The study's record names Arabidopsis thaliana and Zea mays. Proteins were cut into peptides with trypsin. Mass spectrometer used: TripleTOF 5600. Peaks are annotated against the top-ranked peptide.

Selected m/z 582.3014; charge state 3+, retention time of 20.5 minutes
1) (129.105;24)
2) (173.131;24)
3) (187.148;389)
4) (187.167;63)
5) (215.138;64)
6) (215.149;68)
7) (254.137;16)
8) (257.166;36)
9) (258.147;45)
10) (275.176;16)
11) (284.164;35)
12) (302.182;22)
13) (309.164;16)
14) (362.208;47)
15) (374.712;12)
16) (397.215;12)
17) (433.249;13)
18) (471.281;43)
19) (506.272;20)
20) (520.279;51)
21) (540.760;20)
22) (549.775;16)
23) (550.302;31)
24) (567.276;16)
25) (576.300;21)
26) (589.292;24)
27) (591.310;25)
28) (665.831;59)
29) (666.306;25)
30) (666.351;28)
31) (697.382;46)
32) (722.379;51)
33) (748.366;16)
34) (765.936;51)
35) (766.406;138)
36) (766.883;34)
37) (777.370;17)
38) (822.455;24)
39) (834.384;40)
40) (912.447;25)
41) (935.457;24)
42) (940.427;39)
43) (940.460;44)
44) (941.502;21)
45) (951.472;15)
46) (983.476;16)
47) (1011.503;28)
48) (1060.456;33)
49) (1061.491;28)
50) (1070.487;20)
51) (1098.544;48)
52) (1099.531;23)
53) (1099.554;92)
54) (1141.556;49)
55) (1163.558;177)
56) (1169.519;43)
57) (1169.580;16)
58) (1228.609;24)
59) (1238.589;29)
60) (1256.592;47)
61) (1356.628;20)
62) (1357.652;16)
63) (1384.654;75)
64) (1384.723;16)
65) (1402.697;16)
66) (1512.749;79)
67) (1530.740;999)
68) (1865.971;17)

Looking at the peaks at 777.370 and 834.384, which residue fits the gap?
The peaks are 57.014 apart, matching glycine (G) with residue mass 57.021.

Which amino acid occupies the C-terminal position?
Lysine, K.

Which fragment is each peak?
ion	m/z
y2	275.18
y3	362.21
y4	433.25
y5	520.28
y6	591.31
y8	777.37
y9	834.38
y11	1060.46
y13^2+	665.83
y14^2+	722.38
y15	1530.74
y16^2+	822.46
b2	215.14
b3	302.18
y1-H2O	129.11
y2-H2O	257.17
y2-NH3	258.15
y15-H2O	1512.75
b3-H2O	284.16
b9-NH3	951.47
a2	187.15
parent-H2O^3+	576.30

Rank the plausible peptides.
1. TISINRPEGGEASASQK | very strong

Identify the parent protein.
Ras-related protein ARA-3 (LOC100273382, B4FV50, Zea mays), residues 192 to 208.

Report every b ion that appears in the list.
b2 and b3.

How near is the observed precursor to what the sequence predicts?
The error is +4.1 ppm, given a calculated m/z of 582.2990.

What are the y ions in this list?
y2, y3, y4, y5, y6, y8, y9, y11, y13, y14, y15 and y16.